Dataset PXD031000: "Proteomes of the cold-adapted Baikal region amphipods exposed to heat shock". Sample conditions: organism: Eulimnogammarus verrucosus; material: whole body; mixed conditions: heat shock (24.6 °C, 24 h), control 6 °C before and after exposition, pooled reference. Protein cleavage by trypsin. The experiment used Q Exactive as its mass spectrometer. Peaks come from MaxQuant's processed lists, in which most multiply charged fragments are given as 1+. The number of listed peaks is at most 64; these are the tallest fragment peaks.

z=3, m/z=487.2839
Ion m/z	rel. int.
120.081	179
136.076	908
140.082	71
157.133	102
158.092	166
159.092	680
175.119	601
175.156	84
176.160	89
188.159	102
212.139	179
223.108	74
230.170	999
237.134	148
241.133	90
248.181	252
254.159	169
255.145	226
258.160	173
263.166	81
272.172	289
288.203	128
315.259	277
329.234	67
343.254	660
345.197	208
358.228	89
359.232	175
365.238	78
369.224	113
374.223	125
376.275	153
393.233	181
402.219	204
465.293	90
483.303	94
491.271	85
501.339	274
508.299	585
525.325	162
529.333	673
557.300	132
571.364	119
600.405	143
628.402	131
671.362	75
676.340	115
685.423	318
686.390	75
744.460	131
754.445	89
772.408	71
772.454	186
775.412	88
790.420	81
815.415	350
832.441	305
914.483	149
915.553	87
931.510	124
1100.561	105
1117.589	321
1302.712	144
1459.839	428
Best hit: (+229.16)-IWVGSYPRPR, 0.99
Calculated mass: 1458.8299 Da | Error: +0.0 ppm | Explained intensity: 69% | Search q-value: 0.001 | Precursor neutral mass: 1458.830 Da | Order not shown by the fragments: P7-R8
Peak annotations: y1 at 175.12, y2 at 272.17, y4 at 525.33, y4^2 at 263.17, y7 at 832.44, y8 at 931.51, y9 at 1117.59, b1 at 343.25, b2 at 529.33, b3 at 628.40, b4 at 685.42, b5 at 772.45, y1-NH3 at 158.09, y2-H2O at 254.16, y2-NH3 at 255.15, y4-NH3 at 508.30, y5-NH3 at 671.36, y7-NH3 at 815.42, y8-NH3 at 914.48, y9-NH3 at 1100.56, b5-H2O at 754.45, a1 at 315.26, a2 at 501.34, a3 at 600.41, a5 at 744.46, parent at 1459.84, imm. Y at 136.08, imm. W at 159.09, whole tag at 230.17